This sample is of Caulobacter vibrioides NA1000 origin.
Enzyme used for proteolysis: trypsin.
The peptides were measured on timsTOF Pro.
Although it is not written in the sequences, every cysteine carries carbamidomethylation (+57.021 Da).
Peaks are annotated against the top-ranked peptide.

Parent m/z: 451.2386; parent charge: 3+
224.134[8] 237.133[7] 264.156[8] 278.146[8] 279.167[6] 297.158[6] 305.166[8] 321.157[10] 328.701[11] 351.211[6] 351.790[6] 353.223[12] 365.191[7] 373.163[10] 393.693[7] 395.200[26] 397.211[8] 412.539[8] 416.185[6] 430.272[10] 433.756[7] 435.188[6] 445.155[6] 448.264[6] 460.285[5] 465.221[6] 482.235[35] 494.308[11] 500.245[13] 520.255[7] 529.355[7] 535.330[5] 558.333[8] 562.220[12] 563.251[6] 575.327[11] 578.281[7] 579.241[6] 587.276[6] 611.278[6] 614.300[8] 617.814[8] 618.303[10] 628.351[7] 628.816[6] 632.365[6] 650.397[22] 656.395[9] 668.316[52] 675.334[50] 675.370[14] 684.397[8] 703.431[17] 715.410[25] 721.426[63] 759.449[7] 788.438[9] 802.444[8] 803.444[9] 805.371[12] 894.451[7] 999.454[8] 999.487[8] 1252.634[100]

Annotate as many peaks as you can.
395.200 y3 +GYR
482.235 y4 +S
668.316 y5 +W
805.371 y6 +H
999.487 y8 +PP
500.245 y8^2
1252.634 y10 +PR
353.223 b3 +VPR
684.397 b6 +PPH
321.157 y2-NH3
617.814 y10-H2O^2
618.303 y10-NH3^2
656.395 a6
448.264 internal PRPP

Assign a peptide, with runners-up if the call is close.
VPRPPHWSGYR
How sure: high
Alternatives: none

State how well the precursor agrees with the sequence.
From the calculated m/z, 451.2388, an error of -0.4 ppm follows.

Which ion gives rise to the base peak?
m/z: 1252.634 | Ion: y10 | Description: the last 10 residues (PRPPHWSGYR), charge 1+